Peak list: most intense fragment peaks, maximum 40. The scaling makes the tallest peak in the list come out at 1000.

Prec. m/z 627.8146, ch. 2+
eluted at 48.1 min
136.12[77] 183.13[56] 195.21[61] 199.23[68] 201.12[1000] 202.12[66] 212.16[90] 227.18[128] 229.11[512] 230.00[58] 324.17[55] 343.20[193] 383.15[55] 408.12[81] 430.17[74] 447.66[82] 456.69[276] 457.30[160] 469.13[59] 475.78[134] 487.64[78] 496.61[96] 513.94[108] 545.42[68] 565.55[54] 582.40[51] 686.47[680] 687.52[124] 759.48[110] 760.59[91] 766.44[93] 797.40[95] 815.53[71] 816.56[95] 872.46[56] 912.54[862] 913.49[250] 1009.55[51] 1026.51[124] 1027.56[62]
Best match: DLNPEPEELAK
Confidence: strong
Elemental formula: C54H87N13O21 | Precursor mass error: +0.6 ppm | Intensity explained: 70% | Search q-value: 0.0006
Annotated peaks: 686.47 y6; 815.53 y7; 408.12 y7^2; 912.54 y8; 456.69 y8^2; 1026.51 y9; 513.94 y9^2; 229.11 b2; 343.20 b3; 797.40 y7-H2O; 212.16 b2-NH3; 201.12 a2; 687.52 y6 iso1; 913.49 y8 iso1; 1027.56 y9 iso1

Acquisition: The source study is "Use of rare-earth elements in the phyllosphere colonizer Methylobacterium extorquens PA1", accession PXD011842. Biological source: Methylorubrum extorquens PA1. Conditions of this sample: strain: PA1; material: bacterial cells; setting: in planta (Arabidopsis thaliana phyllosphere). Peptides were produced with trypsin as the protease. Instrument used: Orbitrap Fusion. Fragmentation used: HCD. Fragment m/z values are accurate only to about 0.5.